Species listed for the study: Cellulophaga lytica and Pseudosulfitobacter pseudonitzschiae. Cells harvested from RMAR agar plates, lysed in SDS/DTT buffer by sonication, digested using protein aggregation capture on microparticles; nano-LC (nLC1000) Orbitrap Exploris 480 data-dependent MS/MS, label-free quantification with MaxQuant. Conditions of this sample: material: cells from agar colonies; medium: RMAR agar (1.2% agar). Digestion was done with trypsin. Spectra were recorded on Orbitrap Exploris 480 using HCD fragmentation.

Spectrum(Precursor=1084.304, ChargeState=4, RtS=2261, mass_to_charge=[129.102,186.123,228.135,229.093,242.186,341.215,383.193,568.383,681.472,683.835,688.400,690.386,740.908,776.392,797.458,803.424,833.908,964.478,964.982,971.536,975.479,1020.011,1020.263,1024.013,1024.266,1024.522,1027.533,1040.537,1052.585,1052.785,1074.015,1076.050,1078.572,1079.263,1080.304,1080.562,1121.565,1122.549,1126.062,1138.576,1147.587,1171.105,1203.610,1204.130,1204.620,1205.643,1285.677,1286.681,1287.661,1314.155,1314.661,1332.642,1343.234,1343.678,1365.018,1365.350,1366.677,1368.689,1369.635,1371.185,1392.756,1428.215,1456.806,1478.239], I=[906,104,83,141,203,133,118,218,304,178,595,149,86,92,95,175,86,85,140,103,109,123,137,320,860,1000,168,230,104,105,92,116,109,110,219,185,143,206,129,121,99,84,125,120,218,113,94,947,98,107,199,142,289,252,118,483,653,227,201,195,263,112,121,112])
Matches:
* KLPGVEVDENGKITINGNDVSNIYVNGKPFFGDDPTITTR [fairly high, 90%]
Mods: none | Formula: C191H301N51O64 | Monoisotopic mass: 4333.1866 Da | Explained intensity: 51% | Bonds covered: 18 of 39 | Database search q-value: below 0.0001 | Organism: Cellulophaga lytica | Order not shown by the fragments: K1-L2, G4-G11, K12-I13, G17-D19, S21-N22, V25-N26, G27-K28, P29-F30, G32-D33, P35-R40
Matched peaks: 688.400 -> y6, 803.424 -> y7, 975.479 -> y9, 1122.549 -> y10, 1366.677 -> y12, 683.835 -> y12++, 776.392 -> y14++, 964.478 -> y17++, 1121.565 -> y20++, 1171.105 -> y21++, 1314.155 -> y24++, 1371.185 -> y25++, 1478.239 -> y27++, 1332.642 -> y37+++, 1365.018 -> y38+++, 1024.013 -> y38++++, 242.186 -> b2, 1138.576 -> b11, 690.386 -> b13++, 740.908 -> b14++, 797.458 -> b15++, 1147.587 -> b22++, 1204.130 -> b23++, 1285.677 -> b24++, 383.193 -> int(PGVE), 964.982 -> y17++ M+1, 1024.266 -> y38++++ M+1, 1024.522 -> y38++++ M+2, 1314.661 -> y24++ M+1, 1365.350 -> y38+++ M+1